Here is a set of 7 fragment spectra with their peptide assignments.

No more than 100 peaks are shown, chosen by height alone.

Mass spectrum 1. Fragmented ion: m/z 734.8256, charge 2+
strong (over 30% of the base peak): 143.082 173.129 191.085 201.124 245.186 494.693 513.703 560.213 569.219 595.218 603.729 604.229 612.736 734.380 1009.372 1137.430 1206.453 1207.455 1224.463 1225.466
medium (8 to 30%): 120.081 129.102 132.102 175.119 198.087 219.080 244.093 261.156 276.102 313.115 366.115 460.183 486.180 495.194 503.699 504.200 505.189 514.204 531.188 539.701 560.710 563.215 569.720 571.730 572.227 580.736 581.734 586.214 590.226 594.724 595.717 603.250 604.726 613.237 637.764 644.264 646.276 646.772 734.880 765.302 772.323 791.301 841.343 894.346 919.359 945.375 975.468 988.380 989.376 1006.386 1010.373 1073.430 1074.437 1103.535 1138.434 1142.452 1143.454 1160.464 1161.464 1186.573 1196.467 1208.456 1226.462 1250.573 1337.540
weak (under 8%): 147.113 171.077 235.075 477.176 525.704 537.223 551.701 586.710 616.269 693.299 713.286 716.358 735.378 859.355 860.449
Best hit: SMM[Oxidation]QDREDQSIL
How sure: 98%
Competing matches: none
Precursor error: +2.2 ppm; Explained intensity: 61%; Source protein: Myosin-9 (MYH9, P35579); Cleavage: one end was not made by the enzyme
Annotation:
* 132.102 = y1
* 173.129 = internal SI-CO
* 191.085 = a2
* 201.124 = internal SI
* 219.080 = b2
* 244.093 = internal QD
* 245.186 = y2
* 276.102 = internal M[Oxidation]Q
* 366.115 = b3
* 505.189 = b8++
* 560.213 = b9-H2O++
* 560.710 = b9-H2O++ isotope
* 569.219 = b9++
* 569.720 = b9++ isotope
* 603.729 = b10-H2O++
* 604.229 = b10-H2O++ isotope
* 604.726 = b10-H2O++ 2nd isotope
* 612.736 = b10++
* 613.237 = b10++ isotope
* 765.302 = b6
* 860.449 = y7
* 894.346 = b7
* 945.375 = b8-CH4SO
* 975.468 = y8
* 1009.372 = b8
* 1010.373 = b8 isotope
* 1073.430 = b9-CH4SO
* 1074.437 = b9-CH4SO isotope
* 1103.535 = y9
* 1137.430 = b9
* 1138.434 = b9 isotope
* 1160.464 = b10-CH4SO
* 1161.464 = b10-CH4SO isotope
* 1186.573 = y10-CH4SO
* 1196.467 = a10
* 1206.453 = b10-H2O
* 1207.455 = b10-H2O isotope
* 1208.456 = b10-H2O 2nd isotope
* 1224.463 = b10
* 1225.466 = b10 isotope
* 1226.462 = b10 2nd isotope
* 1250.573 = y10
* 1337.540 = b11

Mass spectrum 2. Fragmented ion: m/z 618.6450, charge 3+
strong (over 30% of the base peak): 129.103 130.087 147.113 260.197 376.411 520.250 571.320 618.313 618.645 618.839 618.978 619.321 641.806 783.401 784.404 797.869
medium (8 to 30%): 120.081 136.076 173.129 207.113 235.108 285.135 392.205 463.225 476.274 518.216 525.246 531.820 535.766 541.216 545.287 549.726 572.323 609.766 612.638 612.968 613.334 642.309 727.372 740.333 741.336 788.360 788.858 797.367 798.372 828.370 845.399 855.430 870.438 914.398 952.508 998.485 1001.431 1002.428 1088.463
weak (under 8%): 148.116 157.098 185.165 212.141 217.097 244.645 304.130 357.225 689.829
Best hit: TVRVDPDSQQNHSEIK picked at isotope +1
How sure: 99%
Competing matches: none
Explained intensity: 65%; Source protein: Nucleolar and spindle-associated protein 1 (NUSAP1, Q9BXS6)
Annotation:
* 129.103 = y1-H2O
* 130.087 = y1-NH3
* 147.113 = y1
* 148.116 = y1 isotope
* 173.129 = a2
* 260.197 = y2
* 357.225 = b3
* 392.205 = b7++
* 476.274 = y4
* 535.766 = y9++
* 571.320 = b5
* 572.323 = b5 isotope
* 612.638 = prec-NH3+++
* 612.968 = prec-NH3+++ isotope
* 613.334 = y5
* 618.313 = prec+++
* 618.645 = prec+++ isotope
* 618.978 = prec+++ 2nd isotope
* 641.806 = y11++
* 642.309 = y11++ isotope
* 727.372 = y6
* 740.333 = y13-NH3++
* 783.401 = b7
* 784.404 = b7 isotope
* 788.360 = b14-H2O++
* 788.858 = b14-NH3++
* 797.367 = b14++
* 797.869 = b14++ isotope
* 798.372 = b14++ 2nd isotope
* 845.399 = b15-NH3++
* 855.430 = y7
* 870.438 = b8
* 998.485 = b9

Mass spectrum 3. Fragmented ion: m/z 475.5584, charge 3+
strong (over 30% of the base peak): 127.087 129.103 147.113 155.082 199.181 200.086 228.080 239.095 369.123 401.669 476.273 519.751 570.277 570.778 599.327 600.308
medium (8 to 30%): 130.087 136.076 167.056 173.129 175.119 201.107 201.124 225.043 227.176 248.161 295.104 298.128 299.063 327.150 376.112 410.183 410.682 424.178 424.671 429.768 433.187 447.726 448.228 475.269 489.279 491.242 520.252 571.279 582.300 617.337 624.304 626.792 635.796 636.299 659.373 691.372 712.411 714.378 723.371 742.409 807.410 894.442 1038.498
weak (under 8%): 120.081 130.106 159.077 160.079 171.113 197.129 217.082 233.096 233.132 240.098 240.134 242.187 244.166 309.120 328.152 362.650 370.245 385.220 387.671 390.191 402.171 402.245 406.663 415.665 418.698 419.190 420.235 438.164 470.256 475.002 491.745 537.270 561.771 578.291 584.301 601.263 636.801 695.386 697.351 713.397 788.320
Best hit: GPMTGSSGGDR[Methyl]GGFK
How sure: 85%
Competing matches: none
Precursor error: +1.4 ppm; Explained intensity: 36%; Source protein: TATA-binding protein-associated factor 2N (TAF15, Q92804)
Annotation:
* 120.081 = Imm-F
* 127.087 = a2
* 129.103 = y1-H2O
* 130.087 = y1-NH3
* 130.106 = y1-H2O isotope
* 147.113 = y1
* 155.082 = b2
* 447.726 = y9++
* 448.228 = y9++ isotope
* 491.242 = y10++
* 491.745 = y10++ isotope
* 519.751 = y11++
* 520.252 = y11++ isotope
* 570.277 = y12++
* 570.778 = y12++ isotope
* 571.279 = y12++ 2nd isotope
* 626.792 = y13-H2O++
* 635.796 = y13++
* 636.299 = y13++ isotope
* 636.801 = y13++ 2nd isotope
* 807.410 = y8
* 894.442 = y9
* 1038.498 = y11

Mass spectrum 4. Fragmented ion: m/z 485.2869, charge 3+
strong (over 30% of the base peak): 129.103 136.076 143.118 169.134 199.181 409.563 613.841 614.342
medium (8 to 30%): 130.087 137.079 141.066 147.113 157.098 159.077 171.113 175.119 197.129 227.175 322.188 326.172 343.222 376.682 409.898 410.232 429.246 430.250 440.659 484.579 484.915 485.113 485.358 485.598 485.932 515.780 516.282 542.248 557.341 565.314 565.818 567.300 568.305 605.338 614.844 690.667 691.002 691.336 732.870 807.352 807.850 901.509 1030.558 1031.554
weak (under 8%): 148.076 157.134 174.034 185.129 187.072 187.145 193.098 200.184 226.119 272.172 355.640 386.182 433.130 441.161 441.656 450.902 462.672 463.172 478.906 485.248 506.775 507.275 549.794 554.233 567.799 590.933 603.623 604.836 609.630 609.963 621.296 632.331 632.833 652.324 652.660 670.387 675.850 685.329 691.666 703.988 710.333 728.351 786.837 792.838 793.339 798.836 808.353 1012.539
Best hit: ILPVETDKKPQGK picked at isotope +1
How sure: 99%
Competing matches: none
Explained intensity: 49%; Source protein: Chromodomain-helicase-DNA-binding protein 2 (CHD2, O14647)
Annotation:
* 129.103 = y1-H2O
* 130.087 = y1-NH3
* 147.113 = y1
* 199.181 = a2
* 200.184 = a2 isotope
* 227.175 = b2
* 326.172 = internal PVE
* 343.222 = y6++
* 409.563 = y11+++
* 409.898 = y11+++ isotope
* 410.232 = y11+++ 2nd isotope
* 429.246 = y4
* 430.250 = y4 isotope
* 506.775 = y9-H2O++
* 507.275 = y9-H2O++ isotope
* 515.780 = y9++
* 516.282 = y9++ isotope
* 542.248 = internal PVETD
* 557.341 = y5
* 565.314 = y10++
* 565.818 = y10++ isotope
* 604.836 = y11-H2O++
* 605.338 = y11-H2O++ isotope
* 613.841 = y11++
* 614.342 = y11++ isotope
* 614.844 = y11++ 2nd isotope
* 670.387 = y12++
* 901.509 = y8
* 1012.539 = y9-H2O
* 1030.558 = y9
* 1031.554 = y9 isotope

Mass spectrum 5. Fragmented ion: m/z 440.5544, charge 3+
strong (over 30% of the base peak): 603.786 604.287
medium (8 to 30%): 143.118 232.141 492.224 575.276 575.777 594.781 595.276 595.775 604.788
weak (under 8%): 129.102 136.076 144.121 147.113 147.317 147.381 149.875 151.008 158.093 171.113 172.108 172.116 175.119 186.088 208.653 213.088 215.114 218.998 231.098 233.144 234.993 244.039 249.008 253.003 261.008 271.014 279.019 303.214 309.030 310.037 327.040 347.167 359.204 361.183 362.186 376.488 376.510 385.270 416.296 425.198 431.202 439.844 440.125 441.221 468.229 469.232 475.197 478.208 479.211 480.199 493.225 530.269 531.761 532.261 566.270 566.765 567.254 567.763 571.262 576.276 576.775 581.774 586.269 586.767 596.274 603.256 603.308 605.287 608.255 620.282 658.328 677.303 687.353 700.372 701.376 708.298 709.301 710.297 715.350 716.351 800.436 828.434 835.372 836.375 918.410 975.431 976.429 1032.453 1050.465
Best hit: LGSGR[Methyl]GTGQMEGR
How sure: 85%
Competing matches: none
Precursor error: +0.1 ppm; Explained intensity: 77%; Source protein: Ras GTPase-activating protein-binding protein 2 (G3BP2, Q9UN86)
Annotation:
* 143.118 = a2
* 144.121 = a2 isotope
* 158.093 = y1-NH3
* 171.113 = b2
* 172.116 = b2 isotope
* 175.119 = y1
* 186.088 = internal GQ
* 215.114 = y2-NH3
* 232.141 = y2
* 233.144 = y2 isotope
* 361.183 = y3
* 362.186 = y3 isotope
* 475.197 = y4-NH3
* 492.224 = y4
* 493.225 = y4 isotope
* 531.761 = y10++
* 532.261 = y10++ isotope
* 566.270 = y11-H2O++
* 566.765 = y11-NH3++
* 575.276 = y11++
* 575.777 = y11++ isotope
* 576.276 = y11++ 2nd isotope
* 576.775 = y11++ 3rd isotope
* 594.781 = y12-H2O++
* 595.276 = y12-NH3++
* 595.775 = y12-NH3++ isotope
* 596.274 = y12-NH3++ 2nd isotope
* 603.256 = y5-NH3
* 603.786 = y12++
* 604.287 = y12++ isotope
* 604.788 = y12++ 2nd isotope
* 605.287 = y12++ 3rd isotope
* 620.282 = y5
* 677.303 = y6
* 700.372 = b8
* 701.376 = b8 isotope
* 800.436 = a9
* 828.434 = b9
* 835.372 = y8
* 836.375 = y8 isotope

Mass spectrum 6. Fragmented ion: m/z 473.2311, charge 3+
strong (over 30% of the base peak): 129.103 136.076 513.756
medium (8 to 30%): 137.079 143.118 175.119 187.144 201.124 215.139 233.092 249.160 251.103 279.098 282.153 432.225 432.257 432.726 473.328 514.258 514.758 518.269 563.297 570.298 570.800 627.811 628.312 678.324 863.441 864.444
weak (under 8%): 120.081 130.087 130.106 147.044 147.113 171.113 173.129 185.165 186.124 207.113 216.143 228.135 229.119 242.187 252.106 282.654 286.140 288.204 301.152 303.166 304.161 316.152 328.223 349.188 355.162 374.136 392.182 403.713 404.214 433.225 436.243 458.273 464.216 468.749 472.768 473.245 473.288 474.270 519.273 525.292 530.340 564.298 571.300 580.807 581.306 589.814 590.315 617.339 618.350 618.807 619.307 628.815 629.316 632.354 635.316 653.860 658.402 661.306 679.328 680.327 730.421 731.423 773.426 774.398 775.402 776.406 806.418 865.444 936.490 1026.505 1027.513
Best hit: YN[Deamidated]LYGKDMKER
How sure: 99%
Competing matches: none
Precursor error: +0.5 ppm; Explained intensity: 65%; Source protein: Glutathione S-transferase A5 (GSTA5, Q7RTV2)
Annotation:
* 136.076 = Imm-Y
* 137.079 = Imm-Y isotope
* 175.119 = y1
* 186.124 = internal GK
* 201.124 = internal N[Deamidated]L-CO
* 229.119 = internal N[Deamidated]L
* 251.103 = a2
* 252.106 = a2 isotope
* 279.098 = b2
* 282.153 = y4++
* 282.654 = y4++ isotope
* 301.152 = internal GKD
* 304.161 = y2
* 349.188 = internal YGK
* 392.182 = b3
* 403.713 = y6++
* 404.214 = y6++ isotope
* 432.225 = y7++
* 432.257 = y3
* 432.726 = y7++ isotope
* 433.225 = y7++ 2nd isotope
* 464.216 = internal YGKD
* 513.756 = y8++
* 514.258 = y8++ isotope
* 514.758 = y8++ 2nd isotope
* 563.297 = y4
* 564.298 = y4 isotope
* 570.298 = y9++
* 570.800 = y9++ isotope
* 571.300 = y9++ 2nd isotope
* 618.807 = y10-H2O++
* 627.811 = y10++
* 628.312 = y10++ isotope
* 628.815 = y10++ 2nd isotope
* 629.316 = y10++ 3rd isotope
* 678.324 = y5
* 679.328 = y5 isotope
* 680.327 = y5 2nd isotope
* 806.418 = y6
* 863.441 = y7
* 864.444 = y7 isotope
* 865.444 = y7 2nd isotope
* 1026.505 = y8
* 1027.513 = y8 isotope

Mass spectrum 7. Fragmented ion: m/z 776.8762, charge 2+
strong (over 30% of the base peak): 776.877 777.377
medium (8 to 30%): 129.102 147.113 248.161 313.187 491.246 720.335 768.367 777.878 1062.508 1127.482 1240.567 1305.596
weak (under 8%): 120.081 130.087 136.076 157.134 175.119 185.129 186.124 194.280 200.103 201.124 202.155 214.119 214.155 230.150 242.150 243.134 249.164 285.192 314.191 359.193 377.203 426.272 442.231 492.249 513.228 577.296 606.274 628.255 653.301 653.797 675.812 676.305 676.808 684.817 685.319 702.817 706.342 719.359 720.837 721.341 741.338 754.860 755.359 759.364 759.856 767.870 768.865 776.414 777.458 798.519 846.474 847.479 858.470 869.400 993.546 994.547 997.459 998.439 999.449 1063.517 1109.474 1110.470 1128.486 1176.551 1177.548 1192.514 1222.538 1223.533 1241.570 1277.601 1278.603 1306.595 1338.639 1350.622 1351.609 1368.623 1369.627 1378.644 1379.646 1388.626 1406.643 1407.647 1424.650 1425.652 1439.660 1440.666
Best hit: IAQLEEQLDNETK with a sodium ion in place of a proton (+21.982 Da) (unlocalised)
How sure: 90%
Competing matches: none
Source protein: Myosin-9 (MYH9, P35579)
Annotation:
* 129.102 = y1-H2O
* 130.087 = y1-NH3
* 147.113 = y1
* 157.134 = a2
* 185.129 = b2
* 200.103 = internal AQ
* 214.155 = internal QL-CO
* 230.150 = y2-H2O
* 242.150 = internal QL
* 243.134 = internal LE
* 248.161 = y2
* 249.164 = y2 isotope
* 285.192 = a3
* 313.187 = b3
* 314.191 = b3 isotope
* 359.193 = y3-H2O
* 377.203 = y3
* 426.272 = b4
* 442.231 = internal AQLE
* 491.246 = y4
* 492.249 = y4 isotope
* 606.274 = y5
* 675.812 = y11-H2O++
* 676.305 = y11-NH3++
* 676.808 = y11-NH3++ isotope
* 684.817 = y11++
* 685.319 = y11++ isotope
* 706.342 = b6
* 719.359 = y6
* 720.335 = y12++
* 720.837 = y12++ isotope
* 721.341 = y12++ 2nd isotope
* 767.870 = prec-H2O++
* 768.367 = prec-NH3++
* 768.865 = prec-NH3++ isotope
* 776.877 = prec++
* 777.377 = prec++ isotope
* 777.878 = prec++ 2nd isotope
* 998.439 = y8
* 999.449 = y8 isotope
* 1062.508 = b9
* 1063.517 = b9 isotope
* 1109.474 = y9-H2O
* 1110.470 = y9-H2O isotope
* 1127.482 = y9
* 1128.486 = y9 isotope
* 1176.551 = b10
* 1177.548 = b10 isotope
* 1240.567 = y10
* 1241.570 = y10 isotope
* 1277.601 = a11
* 1278.603 = a11 isotope
* 1305.596 = b11
* 1306.595 = b11 isotope
* 1350.622 = y11-H2O
* 1351.609 = y11-NH3
* 1368.623 = y11
* 1369.627 = y11 isotope
* 1378.644 = a12
* 1379.646 = a12 isotope
* 1388.626 = b12-H2O
* 1406.643 = b12
* 1407.647 = b12 isotope
* 1439.660 = y12
* 1440.666 = y12 isotope

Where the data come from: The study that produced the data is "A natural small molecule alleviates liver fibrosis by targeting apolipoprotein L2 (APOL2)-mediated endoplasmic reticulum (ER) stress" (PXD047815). The sample was prepared from Homo sapiens. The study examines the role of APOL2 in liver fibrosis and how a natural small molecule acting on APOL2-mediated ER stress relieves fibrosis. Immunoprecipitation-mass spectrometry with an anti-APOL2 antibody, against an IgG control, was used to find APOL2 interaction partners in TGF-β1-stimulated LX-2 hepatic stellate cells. Conditions of this sample: strain: LX-2; material: cell lysate; treatment: TGF-β1. The proteins underwent trypsin digestion. MS2 spectra: HCD, acquired on Q Exactive.